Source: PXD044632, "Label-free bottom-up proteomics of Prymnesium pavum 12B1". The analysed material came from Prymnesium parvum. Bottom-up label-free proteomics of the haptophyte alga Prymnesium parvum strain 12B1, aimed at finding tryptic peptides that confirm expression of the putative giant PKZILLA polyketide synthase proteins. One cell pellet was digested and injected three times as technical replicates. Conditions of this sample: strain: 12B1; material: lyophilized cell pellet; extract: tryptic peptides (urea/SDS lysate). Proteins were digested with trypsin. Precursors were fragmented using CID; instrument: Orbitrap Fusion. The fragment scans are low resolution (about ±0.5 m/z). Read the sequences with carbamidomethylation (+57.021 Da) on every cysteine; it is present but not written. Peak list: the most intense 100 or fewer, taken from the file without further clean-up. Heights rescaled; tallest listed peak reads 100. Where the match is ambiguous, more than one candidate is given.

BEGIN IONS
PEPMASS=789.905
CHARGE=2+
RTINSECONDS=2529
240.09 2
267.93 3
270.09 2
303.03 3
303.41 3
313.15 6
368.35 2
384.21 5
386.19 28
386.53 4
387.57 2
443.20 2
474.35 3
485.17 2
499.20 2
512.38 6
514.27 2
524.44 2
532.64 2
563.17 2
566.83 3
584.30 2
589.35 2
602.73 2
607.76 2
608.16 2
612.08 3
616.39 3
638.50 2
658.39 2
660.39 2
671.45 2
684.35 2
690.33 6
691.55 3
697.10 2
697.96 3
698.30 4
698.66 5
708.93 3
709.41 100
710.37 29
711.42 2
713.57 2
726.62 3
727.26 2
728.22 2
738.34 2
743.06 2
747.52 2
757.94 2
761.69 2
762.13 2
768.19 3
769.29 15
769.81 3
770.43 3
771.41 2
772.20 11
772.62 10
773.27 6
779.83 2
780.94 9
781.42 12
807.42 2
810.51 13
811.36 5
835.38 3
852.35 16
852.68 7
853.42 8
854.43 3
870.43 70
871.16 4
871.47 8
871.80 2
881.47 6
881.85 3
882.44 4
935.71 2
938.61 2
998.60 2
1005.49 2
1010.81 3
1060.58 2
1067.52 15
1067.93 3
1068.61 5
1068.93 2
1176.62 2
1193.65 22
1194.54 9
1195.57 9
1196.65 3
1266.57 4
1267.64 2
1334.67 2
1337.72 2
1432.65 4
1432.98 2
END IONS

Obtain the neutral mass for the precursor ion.
Applying (m/z − 1.00728) × 2 yields 1577.795 Da.

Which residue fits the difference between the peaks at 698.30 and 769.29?
The spacing comes out at 70.99. That corresponds to alanine (A), residue mass 71.04.

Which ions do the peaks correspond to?
313.15: b3
384.21: b4
386.19: y4
512.38: b5
690.33: y14++
698.30: b7
709.41: y7
710.37: y7 iso1
769.29: b8
780.94: precursor-H2O++
810.51: y8
811.36: y8 iso1
852.35: b9-H2O
870.43: b9
881.47: y9
1067.52: y11
1193.65: b12
1194.54: b12 iso1
1195.57: y12
1196.65: y12 iso1
1266.57: y13
1267.64: y13 iso1
1432.65: b15

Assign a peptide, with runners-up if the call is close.
1. AQLAQGEATPPEPAAK | confident